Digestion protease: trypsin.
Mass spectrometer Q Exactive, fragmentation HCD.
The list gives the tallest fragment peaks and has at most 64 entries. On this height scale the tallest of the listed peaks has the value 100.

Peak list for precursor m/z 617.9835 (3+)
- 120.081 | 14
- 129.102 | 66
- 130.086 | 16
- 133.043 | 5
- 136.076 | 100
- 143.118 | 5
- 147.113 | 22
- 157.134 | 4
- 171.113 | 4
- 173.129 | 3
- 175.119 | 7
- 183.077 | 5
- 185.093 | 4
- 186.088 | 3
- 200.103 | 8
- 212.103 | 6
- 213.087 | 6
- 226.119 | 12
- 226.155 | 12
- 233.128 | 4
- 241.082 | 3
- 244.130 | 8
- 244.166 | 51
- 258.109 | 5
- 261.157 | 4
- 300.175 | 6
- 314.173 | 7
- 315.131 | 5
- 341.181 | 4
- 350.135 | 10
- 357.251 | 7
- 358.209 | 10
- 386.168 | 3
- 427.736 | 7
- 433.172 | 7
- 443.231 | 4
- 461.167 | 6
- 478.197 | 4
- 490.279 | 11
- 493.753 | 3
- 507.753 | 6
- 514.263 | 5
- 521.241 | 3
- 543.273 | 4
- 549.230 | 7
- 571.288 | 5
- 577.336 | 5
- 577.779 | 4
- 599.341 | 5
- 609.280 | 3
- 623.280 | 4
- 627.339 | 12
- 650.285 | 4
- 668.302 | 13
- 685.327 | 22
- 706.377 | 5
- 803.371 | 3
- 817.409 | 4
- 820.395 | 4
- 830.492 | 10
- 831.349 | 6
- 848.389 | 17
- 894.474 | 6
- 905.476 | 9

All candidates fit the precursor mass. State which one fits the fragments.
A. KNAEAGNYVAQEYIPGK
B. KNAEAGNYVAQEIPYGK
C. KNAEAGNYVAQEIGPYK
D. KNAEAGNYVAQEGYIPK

Answer: D
Series b and y, matched ions: 9 for A, 9 for B, 9 for C and 11 for D.

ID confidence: 90%
What each peak is: 129.102 [y_1-H2O], 130.086 [y_1-NH3], 136.076 [Imm-Y], 143.118 [VA-CO internal], 147.113 [y_1], 171.113 [VA internal], 186.088 [NA internal], 200.103 [AQ internal], 226.119 [b_2-NH3], 226.155 [y_2-H2O], 244.166 [y_2], 258.109 [QE internal], 315.131 [NAE internal], 350.135 [EGY internal], 357.251 [y_3], 386.168 [NAEA internal], 443.231 [b_4], 478.197 [QEGY internal], 514.263 [b_5], 571.288 [b_6], 577.336 [y_5], 668.302 [b_7-NH3], 685.327 [b_7], 706.377 [y_6], 817.409 [y_7-NH3], 820.395 [a_8], 848.389 [b_8], 905.476 [y_8]